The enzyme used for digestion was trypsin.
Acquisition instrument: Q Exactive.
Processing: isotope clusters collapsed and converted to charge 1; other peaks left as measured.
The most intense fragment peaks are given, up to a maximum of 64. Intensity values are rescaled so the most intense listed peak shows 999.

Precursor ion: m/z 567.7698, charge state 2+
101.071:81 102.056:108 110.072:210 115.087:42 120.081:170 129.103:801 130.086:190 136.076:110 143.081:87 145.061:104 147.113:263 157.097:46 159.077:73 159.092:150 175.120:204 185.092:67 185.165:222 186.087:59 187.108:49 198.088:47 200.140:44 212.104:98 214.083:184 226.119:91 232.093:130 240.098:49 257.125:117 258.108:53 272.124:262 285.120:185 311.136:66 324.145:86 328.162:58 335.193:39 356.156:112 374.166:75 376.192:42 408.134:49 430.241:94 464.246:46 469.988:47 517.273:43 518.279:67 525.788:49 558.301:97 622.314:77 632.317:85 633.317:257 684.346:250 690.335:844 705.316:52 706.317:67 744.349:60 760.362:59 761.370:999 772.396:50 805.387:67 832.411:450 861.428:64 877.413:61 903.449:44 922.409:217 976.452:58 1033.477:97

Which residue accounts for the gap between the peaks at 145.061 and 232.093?
It works out to 87.032, which fits serine (S) (residue mass 87.032).

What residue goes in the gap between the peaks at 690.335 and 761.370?
The gap is 71.035, which matches alanine (A), residue mass 71.037.

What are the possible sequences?
SGSAAAGGLQC[Carbamidomethyl]R
ID confidence: 99%

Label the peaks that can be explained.
y1+ at 175.120 | y5+ at 633.317 | y6+ at 690.335 | y7+ at 761.370 | y8+ at 832.411 | y9+ at 903.449 | b2+ at 145.061 | b3+ at 232.093 | b5+ at 374.166 | y7-NH3+ at 744.349 | b3-H2O+ at 214.083 | b4-H2O+ at 285.120 | b5-H2O+ at 356.156 | int AGG at 186.087 | int AAGG at 257.125 | immonium Q at 101.071